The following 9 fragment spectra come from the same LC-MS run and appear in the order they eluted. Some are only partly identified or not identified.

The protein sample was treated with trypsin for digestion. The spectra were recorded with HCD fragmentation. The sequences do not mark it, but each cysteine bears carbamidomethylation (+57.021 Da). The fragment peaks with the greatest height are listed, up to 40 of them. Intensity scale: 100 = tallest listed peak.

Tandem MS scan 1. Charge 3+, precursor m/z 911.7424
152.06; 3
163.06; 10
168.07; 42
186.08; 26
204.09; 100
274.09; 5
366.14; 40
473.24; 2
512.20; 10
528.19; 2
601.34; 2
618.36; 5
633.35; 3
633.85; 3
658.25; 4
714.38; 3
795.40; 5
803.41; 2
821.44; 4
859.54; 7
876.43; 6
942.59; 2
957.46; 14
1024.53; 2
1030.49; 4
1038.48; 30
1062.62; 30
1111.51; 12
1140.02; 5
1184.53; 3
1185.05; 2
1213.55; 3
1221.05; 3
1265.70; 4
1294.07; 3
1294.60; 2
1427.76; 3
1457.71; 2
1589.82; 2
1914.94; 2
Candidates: not identified

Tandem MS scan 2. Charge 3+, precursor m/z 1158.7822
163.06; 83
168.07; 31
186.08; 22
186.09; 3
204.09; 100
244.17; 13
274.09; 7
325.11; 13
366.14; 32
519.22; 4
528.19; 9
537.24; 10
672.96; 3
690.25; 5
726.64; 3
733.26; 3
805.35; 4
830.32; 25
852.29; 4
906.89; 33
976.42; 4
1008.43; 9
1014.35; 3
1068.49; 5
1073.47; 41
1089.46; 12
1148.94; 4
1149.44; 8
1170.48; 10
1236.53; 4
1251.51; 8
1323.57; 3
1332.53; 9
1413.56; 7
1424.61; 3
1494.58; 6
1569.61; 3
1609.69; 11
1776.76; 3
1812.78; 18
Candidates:
#1 NATSYPPMCTQDPK plus an N-glycan near 1865 Da; its composition is open (highly likely)
Marked peaks: 204.09: oxonium HexNAc, 1073.47: y(9), 906.89: Y1++, 366.14: oxonium HexHexNAc, 168.07: oxonium HexNAc-2H2O, 186.08: oxonium HexNAc-H2O, 1812.78: Y1, 244.17: y(2), 1089.46: Y3++, 1609.69: Y0, 1170.48: Y4++, 528.19: oxonium Hex2HexNAc, 1008.43: Y2++, 1251.51: b(11), 519.22: b(5)-H2O, 805.35: Y0++, 1236.53: y(10), 976.42: y(8), 186.09: b(2), 1323.57: y(11), 1424.61: y(12), 733.26: int. PMCTQD, 726.64: Y3+++

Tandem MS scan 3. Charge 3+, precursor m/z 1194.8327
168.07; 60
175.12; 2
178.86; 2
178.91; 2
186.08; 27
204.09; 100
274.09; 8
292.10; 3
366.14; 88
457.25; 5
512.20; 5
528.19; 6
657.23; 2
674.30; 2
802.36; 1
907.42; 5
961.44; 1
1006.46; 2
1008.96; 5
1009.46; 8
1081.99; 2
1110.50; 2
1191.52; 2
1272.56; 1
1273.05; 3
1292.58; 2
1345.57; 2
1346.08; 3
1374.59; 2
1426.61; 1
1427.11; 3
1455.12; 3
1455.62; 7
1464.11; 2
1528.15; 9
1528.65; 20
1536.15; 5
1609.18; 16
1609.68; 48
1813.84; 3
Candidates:
#1 GPPGVNGTQGFQGCPGQR with an N-glycan of about 1769 Da, composition not settled (highly likely)
Marked peaks: 204.09: oxonium HexNAc, 366.14: oxonium HexHexNAc, 168.07: oxonium HexNAc-2H2O, 186.08: oxonium HexNAc-H2O, 1009.46: Y1++ M+1, 528.19: oxonium Hex2HexNAc, 512.20: oxonium HexHexNAcFuc, 907.42: Y0++, 1008.96: Y1++, 457.25: y(4), 1813.84: Y0, 1273.05: Y4++ M+1, 674.30: y(6), 1081.99: Y1+Fuc++, 1006.46: y(9), 1110.50: Y2++, 1191.52: Y3++, 1292.58: y(12), 175.12: y(1), 802.36: y(7), 1272.56: Y4++

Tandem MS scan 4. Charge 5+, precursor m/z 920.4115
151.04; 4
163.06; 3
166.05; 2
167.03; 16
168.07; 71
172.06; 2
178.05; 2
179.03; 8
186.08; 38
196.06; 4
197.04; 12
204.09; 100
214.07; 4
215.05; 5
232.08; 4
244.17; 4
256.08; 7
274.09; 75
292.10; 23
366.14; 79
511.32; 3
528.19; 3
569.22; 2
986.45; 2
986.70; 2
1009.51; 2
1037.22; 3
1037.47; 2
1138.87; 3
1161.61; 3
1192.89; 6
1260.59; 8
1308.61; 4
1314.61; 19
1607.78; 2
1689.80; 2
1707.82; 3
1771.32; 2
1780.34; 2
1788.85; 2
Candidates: no peptide assigned

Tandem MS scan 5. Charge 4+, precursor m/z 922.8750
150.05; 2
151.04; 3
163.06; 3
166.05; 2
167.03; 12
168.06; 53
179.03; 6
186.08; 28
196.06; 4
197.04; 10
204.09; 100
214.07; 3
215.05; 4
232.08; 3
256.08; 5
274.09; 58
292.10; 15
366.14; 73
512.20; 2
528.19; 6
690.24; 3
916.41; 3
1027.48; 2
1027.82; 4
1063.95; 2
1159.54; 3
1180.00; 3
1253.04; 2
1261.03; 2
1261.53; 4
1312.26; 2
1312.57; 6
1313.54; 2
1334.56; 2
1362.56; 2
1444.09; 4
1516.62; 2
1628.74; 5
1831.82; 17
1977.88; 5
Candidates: no reliable match

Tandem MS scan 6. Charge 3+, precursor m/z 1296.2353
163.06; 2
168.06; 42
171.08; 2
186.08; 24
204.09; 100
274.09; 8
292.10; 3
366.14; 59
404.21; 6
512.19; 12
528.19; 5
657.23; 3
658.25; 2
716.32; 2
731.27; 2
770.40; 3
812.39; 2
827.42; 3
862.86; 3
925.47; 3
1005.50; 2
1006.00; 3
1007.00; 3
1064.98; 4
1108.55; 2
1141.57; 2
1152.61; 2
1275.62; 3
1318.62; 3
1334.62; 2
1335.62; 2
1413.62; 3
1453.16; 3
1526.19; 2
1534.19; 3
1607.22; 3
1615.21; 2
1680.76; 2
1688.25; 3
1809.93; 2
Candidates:
#1 LNDTTLQVLNTWYTK carrying about 2077 Da of N-glycan of unsettled composition (highly likely)
Marked peaks: 204.09: oxonium HexNAc, 366.14: oxonium HexHexNAc, 168.06: oxonium HexNAc-2H2O, 186.08: oxonium HexNAc-H2O, 512.19: oxonium HexHexNAcFuc, 528.19: oxonium Hex2HexNAc, 1007.00: Y1++, 925.47: y(7), 1108.55: Y2++, 1809.93: Y0, 812.39: y(6), 1152.61: y(9)

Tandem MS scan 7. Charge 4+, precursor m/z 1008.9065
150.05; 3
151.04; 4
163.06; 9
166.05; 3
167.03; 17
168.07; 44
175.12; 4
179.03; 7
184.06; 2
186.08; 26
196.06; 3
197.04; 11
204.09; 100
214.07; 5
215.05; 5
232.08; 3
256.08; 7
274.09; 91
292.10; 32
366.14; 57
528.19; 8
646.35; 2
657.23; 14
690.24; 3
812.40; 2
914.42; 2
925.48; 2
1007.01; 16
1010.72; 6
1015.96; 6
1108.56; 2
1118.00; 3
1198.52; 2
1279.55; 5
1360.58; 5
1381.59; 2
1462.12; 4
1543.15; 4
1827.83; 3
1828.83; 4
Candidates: no reliable match

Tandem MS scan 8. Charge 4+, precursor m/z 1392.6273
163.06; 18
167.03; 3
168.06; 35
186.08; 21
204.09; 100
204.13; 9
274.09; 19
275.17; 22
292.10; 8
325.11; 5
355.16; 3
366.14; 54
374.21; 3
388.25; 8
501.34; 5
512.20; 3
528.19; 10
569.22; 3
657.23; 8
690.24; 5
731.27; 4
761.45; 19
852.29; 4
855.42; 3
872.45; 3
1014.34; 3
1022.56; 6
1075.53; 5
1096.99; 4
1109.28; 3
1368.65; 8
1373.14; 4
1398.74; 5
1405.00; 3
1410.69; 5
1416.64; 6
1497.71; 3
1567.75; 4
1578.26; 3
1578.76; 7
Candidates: none found

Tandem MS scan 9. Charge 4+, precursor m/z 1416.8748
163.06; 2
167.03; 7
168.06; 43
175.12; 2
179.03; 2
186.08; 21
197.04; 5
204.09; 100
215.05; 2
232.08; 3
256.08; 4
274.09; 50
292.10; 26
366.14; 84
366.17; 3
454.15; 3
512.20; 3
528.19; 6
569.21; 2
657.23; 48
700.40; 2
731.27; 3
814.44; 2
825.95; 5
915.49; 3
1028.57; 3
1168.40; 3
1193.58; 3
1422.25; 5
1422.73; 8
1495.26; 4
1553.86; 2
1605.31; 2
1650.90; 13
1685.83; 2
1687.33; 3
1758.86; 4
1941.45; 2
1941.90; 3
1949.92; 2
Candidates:
#1 SNYTPITNVPPEVTVLTNSPVELR, glycosylated (about 3024 Da of glycan, composition uncertain) (highly likely)
Marked peaks: 204.09: oxonium HexNAc, 366.14: oxonium HexHexNAc, 274.09: oxonium NeuAc-H2O, 657.23: oxonium HexHexNAcNeuAc, 168.06: oxonium HexNAc-2H2O, 292.10: oxonium NeuAc, 186.08: oxonium HexNAc-H2O, 1650.90: y(15), 528.19: oxonium Hex2HexNAc, 825.95: y(15)++, 1422.25: Y1++, 1495.26: Y1+Fuc++, 1028.57: y(9), 915.49: y(8), 512.20: oxonium HexHexNAcFuc, 814.44: y(7), 700.40: y(6), 1553.86: y(14), 175.12: y(1), 1685.83: Y4++